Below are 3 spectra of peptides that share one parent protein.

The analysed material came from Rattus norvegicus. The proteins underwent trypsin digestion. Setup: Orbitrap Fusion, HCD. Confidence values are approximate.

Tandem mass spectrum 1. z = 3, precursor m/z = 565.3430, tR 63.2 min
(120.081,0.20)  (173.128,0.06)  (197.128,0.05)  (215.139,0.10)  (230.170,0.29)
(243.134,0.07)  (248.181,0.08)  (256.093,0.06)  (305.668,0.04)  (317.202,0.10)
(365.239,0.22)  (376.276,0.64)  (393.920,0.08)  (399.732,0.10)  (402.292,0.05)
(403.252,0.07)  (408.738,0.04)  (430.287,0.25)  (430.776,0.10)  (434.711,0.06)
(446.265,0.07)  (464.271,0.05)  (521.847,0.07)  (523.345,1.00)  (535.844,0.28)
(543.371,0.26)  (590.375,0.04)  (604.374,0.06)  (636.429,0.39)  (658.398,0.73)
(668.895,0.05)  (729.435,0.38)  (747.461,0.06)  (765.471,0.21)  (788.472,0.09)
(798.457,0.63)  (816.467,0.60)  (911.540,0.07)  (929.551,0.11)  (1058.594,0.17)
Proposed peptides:
#1 (+229.16)-SILDASLELFK(+229.16) (almost certain, 99%)
Assigned peaks: 376.28: y1, 523.35: y2, 636.43: y3, 765.47: y4, 317.20: b1, 430.29: b2, 543.37: b3, 658.40: b4, 729.44: b5, 816.47: b6, 929.55: b7, 1058.59: b8, 747.46: y4-18, 430.78: y5-18^2+, 798.46: b6-18, 911.54: b7-18, 402.29: a2, 788.47: a6, 215.14: int(LE-28), 243.13: int(LE), 120.08: immonium F, 230.17: tag ion

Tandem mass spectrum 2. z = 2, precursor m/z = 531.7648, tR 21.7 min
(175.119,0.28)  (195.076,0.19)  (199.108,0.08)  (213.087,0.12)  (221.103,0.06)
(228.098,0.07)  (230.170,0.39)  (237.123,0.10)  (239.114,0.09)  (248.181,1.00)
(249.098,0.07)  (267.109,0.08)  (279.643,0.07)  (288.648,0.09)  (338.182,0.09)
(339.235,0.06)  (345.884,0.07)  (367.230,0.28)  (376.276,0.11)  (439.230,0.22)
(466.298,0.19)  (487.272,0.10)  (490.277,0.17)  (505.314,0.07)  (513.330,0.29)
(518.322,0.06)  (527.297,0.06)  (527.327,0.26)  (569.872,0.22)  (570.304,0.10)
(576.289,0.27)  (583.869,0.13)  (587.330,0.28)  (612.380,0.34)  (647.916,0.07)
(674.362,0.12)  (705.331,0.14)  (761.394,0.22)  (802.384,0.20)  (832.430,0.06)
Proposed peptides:
#1 (+42.01)-TSASSPPAFR (almost certain, 99%)
Assigned peaks: 175.12: y1, 490.28: y4, 587.33: y5, 674.36: y6, 761.39: y7, 832.43: y8, 570.30: y5-17, 213.09: b2-18

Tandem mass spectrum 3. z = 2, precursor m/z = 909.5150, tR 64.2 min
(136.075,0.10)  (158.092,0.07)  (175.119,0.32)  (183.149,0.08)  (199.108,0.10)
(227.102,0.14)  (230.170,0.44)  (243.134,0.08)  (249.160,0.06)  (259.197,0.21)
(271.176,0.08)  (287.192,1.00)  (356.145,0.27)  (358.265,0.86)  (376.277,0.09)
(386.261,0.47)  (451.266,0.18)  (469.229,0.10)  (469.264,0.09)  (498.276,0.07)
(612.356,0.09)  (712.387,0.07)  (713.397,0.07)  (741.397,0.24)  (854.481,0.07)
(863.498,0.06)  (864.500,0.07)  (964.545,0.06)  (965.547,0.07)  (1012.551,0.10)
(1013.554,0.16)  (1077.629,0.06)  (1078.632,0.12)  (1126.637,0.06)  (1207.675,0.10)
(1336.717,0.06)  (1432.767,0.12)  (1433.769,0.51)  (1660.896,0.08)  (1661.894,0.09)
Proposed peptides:
#1 (+229.16)-GVPEELTGLLEYLR (almost certain, 99%)
Assigned peaks: 175.12: y1, 451.27: y3, 863.50: y7, 964.55: y8, 1077.63: y9, 1432.77: y12, 287.19: b1, 386.26: b2, 612.36: b4, 741.40: b5, 854.48: b6, 1012.55: b8, 158.09: y1-17, 271.18: y2-17, 259.20: a1, 358.27: a2, 199.11: int(PE-28), 227.10: int(PE), 243.13: int(EL), 356.15: int(PEE), 469.23: int(PEEL), 136.08: immonium Y, 230.17: tag ion, 864.50: y7 isotope, 965.55: y8 isotope

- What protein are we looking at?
  Transient receptor potential cation channel subfamily V member 2 (Trpv2, Q9WUD2).

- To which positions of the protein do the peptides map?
  TSASSPPAFR (2-11), GVPEELTGLLEYLR (87-100), SILDASLELFK (592-602).

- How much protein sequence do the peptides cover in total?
  5% of the sequence (35 out of 761 residues).